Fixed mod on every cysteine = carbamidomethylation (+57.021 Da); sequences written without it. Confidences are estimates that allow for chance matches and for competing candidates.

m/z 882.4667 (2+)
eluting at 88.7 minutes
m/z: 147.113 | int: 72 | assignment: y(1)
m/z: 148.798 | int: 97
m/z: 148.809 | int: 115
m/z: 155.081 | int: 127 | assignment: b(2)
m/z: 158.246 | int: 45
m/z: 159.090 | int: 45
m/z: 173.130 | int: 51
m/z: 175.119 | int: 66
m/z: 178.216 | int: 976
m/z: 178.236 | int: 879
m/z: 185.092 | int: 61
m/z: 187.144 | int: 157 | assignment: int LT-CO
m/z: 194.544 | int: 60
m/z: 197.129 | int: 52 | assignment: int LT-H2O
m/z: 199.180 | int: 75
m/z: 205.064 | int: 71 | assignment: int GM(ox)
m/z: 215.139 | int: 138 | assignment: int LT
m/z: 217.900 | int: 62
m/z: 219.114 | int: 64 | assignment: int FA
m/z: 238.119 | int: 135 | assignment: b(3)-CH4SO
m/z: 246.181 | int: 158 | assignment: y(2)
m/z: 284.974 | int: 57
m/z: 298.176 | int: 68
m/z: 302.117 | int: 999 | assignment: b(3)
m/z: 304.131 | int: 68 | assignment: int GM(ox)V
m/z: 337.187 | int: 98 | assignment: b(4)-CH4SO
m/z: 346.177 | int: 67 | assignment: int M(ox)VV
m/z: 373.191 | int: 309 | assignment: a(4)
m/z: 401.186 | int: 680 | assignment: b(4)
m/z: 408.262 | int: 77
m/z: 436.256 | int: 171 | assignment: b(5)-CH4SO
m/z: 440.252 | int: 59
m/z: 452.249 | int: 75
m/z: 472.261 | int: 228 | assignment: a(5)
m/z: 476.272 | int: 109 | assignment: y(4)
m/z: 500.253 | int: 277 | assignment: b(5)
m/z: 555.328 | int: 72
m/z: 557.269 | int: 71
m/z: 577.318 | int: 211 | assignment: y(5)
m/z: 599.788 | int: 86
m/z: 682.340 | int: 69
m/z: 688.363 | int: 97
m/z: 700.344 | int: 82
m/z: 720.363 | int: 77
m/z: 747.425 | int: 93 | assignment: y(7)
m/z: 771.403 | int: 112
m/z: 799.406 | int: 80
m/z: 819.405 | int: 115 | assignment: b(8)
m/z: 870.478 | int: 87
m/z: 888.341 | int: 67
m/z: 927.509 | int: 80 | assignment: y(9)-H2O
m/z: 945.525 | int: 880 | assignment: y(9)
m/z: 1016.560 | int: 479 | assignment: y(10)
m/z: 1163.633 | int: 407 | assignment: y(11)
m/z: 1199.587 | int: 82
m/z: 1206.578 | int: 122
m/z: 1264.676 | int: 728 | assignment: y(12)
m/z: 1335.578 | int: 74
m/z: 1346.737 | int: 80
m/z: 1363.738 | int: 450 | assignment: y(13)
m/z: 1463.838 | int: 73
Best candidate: PGM(ox)VVTFAPTGLTTEVK, secure
Modified residues: oxidation on M3 | Elemental formula: C79H130N18O25S | Calculated monoisotopic mass: 1762.9175 Da | Mass error: +0.8 ppm | Share of listed intensity explained: 64% | Cleavages seen: 12 of 16 | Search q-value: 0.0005 | Observed mass: 1762.919 Da | Residues the ladder does not order: P1-G2, P9-T10, G11-L12, T14-E15

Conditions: The sample was prepared from Arabidopsis thaliana. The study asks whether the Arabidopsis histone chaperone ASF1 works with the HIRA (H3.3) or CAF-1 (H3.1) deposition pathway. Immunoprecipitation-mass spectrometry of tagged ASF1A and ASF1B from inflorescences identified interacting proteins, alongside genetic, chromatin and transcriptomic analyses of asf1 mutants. Conditions of this sample: strain: Col-0; method: IP-MS, 140 min gradient, Orbitrap. Proteins were digested with trypsin. The data were collected using HCD fragmentation.